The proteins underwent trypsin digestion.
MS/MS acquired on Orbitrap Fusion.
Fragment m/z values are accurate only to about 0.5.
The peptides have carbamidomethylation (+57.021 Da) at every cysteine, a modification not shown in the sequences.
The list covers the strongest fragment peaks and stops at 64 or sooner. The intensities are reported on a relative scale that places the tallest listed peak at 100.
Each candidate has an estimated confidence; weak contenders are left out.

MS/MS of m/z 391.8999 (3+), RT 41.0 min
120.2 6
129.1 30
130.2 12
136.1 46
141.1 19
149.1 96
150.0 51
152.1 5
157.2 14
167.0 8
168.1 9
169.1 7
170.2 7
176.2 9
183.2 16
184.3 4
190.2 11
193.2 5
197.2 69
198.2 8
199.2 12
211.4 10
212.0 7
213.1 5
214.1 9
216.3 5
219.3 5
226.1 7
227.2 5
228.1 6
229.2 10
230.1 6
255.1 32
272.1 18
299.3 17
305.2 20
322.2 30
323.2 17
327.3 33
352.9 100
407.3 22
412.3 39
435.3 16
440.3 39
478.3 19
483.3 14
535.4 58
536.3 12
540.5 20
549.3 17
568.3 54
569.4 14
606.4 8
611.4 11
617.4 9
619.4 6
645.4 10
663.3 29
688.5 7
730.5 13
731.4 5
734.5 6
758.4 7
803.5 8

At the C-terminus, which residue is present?
R = arginine.

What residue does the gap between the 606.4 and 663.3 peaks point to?
The spacing comes out at 56.9. That corresponds to glycine (G), residue mass 57.0.

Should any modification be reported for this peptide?
Modifications to report: none.

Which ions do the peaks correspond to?
120.2 (Imm-F), 129.1 (a1+), 157.2 (y1-H2O+), 197.2 (b2-NH3+), 211.4 (y3++), 214.1 (b2+), 299.3 (a3+), 305.2 (y2-NH3+), 322.2 (y2+), 327.3 (b3+), 412.3 (a4+), 440.3 (b4+), 478.3 (y4+), 483.3 (a5+), 535.4 (y5+), 536.3 (y5+ 13C), 568.3 (b6+), 569.4 (b6+ 13C), 606.4 (y6+), 663.3 (y7+), 734.5 (y8+)

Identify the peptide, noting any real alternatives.
RGLIAGAGGVFR
Probability: 0.99
Runners-up: nothing close

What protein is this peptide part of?
Probable enoyl-CoA hydratase EchA17 (MSMEI_5063, I7G713), residues 153 to 164 (not unique: other genes encoding it, 1).

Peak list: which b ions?
b2, b3, b4 and b6.

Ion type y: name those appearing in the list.
y2, y3, y4, y5, y6, y7 and y8.

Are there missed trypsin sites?
1, on the C-terminal side of R1.